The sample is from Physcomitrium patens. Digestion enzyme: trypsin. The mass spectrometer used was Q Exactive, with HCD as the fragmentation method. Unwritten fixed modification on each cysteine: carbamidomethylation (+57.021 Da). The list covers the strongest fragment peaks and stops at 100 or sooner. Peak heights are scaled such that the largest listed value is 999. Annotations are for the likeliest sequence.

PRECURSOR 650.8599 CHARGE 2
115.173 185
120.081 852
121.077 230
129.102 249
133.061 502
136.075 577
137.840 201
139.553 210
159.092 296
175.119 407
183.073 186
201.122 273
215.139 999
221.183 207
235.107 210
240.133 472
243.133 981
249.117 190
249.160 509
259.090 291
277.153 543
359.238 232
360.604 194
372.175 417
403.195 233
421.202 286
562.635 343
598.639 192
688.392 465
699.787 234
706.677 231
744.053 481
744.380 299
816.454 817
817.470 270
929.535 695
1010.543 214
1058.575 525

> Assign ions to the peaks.
y1 175.119, y3 359.238, y6 688.392, y7 816.454, y8 929.535, y9 1058.575, b2 243.133, b3 372.175, a2 215.139

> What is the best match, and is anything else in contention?
LEEIQESLLAR
Conf.: confident
Close rivals: -

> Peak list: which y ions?
y1, y3, y6, y7, y8 and y9.